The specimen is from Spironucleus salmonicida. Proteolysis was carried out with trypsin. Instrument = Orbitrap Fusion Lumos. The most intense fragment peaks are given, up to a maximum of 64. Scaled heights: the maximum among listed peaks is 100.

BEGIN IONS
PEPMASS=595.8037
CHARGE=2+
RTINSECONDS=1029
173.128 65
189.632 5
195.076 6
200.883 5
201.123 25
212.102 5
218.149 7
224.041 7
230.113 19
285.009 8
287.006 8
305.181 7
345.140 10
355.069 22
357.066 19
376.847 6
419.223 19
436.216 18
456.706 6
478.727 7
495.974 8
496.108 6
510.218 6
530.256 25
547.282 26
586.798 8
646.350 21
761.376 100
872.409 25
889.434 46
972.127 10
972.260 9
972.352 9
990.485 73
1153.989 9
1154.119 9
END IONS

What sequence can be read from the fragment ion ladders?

Precursor: m/z 595.8037; charge: 2+; neutral mass: 1189.593 Da.

The y series goes from the C-terminus, and its starting value is water plus a proton (19.018):
y2 218.149: +199.131 = a gap, perhaps A + K
y3 305.181: +87.032 = S
y4 419.223: +114.042 = N
y5 547.282: +128.059 = Q
y6 646.350: +99.068 = V
y7 761.376: +115.026 = D
y8 889.434: +128.058 = Q
y9 990.485: +101.051 = T
Final y -> MH+: 200.12 = a gap, perhaps L/I + S, or T + V

Partial sequence: {200.12}TQDVQNS{199.131}.

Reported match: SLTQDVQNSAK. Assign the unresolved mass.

SL weighs 200.116, for the gap of 200.12.
AK weighs 199.132, for the gap of 199.131.
Its calculated mass is 1189.594 Da, and the precursor gives 1189.593.

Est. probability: 0.99
Ion assignments: 173.13 is a2; 201.12 is b2; 212.10 is internal TQ-H2O; 218.15 is y2; 230.11 is internal TQ; 305.18 is y3; 345.14 is internal TQD; 419.22 is y4; 436.22 is y8-H2O^2; 530.26 is y5-NH3; 547.28 is y5; 586.80 is precursor-H2O^2; 646.35 is y6; 761.38 is y7; 872.41 is y8-NH3; 889.43 is y8; 990.49 is y9